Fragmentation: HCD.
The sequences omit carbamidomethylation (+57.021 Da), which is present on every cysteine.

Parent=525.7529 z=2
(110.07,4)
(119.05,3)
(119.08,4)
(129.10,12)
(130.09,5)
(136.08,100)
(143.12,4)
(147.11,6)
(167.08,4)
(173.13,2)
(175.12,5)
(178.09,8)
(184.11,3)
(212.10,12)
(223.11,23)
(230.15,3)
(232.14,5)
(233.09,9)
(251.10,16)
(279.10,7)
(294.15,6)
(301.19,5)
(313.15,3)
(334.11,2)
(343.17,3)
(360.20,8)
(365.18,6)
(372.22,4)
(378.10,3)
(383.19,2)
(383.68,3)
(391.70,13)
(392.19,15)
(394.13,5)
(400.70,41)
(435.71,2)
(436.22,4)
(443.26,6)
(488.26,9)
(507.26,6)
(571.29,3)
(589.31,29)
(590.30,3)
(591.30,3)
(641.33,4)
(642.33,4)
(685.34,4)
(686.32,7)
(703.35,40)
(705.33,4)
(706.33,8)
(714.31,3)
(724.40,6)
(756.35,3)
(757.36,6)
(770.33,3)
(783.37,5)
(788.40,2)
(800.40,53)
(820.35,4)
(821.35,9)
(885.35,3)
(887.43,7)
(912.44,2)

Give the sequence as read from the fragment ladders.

The precursor appears at m/z 525.7529 with charge 2+; its neutral mass is 1049.491 Da.

y ions in order from the C-terminus, measured from water plus a proton (19.018):
y1 175.12: +156.10 = R
y2 232.14: +57.02 = G
y3 360.20: +128.06 = Q
y4 488.26: +128.06 = Q
y5 589.31: +101.05 = T
y6 703.35: +114.04 = N
y7 800.40: +97.05 = P
y8 887.43: +87.03 = S
Subtracting the last y ion from MH+: 163.07 = Y

The matched sequence, YSPNTQQGR, has a theoretical mass of 1049.489 Da.

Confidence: very high
Fragment annotation: imm(Y) (136.08) | y1 (175.12) | int(PN-CO) (184.11) | int(PN) (212.10) | a2 (223.11) | y2 (232.14) | b2-H2O (233.09) | b2 (251.10) | int(PNT) (313.15) | y3-NH3 (343.17) | y3 (360.20) | y7-H2O^2 (391.70) | y7-NH3^2 (392.19) | y7^2 (400.70) | y8-NH3^2 (435.71) | y4 (488.26) | y5-H2O (571.29) | y5 (589.31) | y6-H2O (685.34) | y6-NH3 (686.32) | y6 (703.35) | y7-NH3 (783.37) | y7 (800.40) | y8 (887.43)